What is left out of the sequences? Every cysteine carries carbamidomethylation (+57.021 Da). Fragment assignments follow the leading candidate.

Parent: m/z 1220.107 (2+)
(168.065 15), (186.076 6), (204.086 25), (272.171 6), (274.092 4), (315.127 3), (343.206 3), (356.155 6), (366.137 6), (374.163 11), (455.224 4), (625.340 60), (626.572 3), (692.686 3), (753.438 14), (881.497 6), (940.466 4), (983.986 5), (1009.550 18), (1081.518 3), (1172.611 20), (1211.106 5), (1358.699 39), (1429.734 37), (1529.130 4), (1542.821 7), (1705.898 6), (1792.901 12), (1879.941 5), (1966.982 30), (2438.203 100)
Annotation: {"272.171": "y2", "343.206": "y3", "625.340": "y6", "753.438": "y7", "881.497": "y8", "1009.550": "y9", "1172.611": "y10", "1358.699": "y11", "1429.734": "y12", "1542.821": "y13", "1705.898": "y14", "1792.901": "y15", "1879.941": "y16", "940.466": "y16^2", "1966.982": "y17", "983.986": "y17^2", "374.163": "b4", "1081.518": "b11", "356.155": "b4-18", "455.224": "b5-18", "1211.106": "prec-18^2"}
Interpretation: ASQSVSSSYLAWYQQKPGQAPR
How sure: 0.99
Other candidates: -
Modifications: none
Formula: C108H163N31O34
Share of listed intensity explained: 64%
Cleavages seen: 15 of 21
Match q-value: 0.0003
From protein: Immunoglobulin kappa variable 3-20 (IGKV3-20, P01619)
Protein's organism: Homo sapiens
Measured neutral mass: 2438.199 Da

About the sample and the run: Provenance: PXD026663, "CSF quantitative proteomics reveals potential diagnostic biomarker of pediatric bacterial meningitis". Species sampled: Homo sapiens. Recorded for this sample: material: cerebrospinal fluid. Protease used: trypsin. Note that the instrument was Q Exactive. Note that fragments of known charge are reported as if singly charged.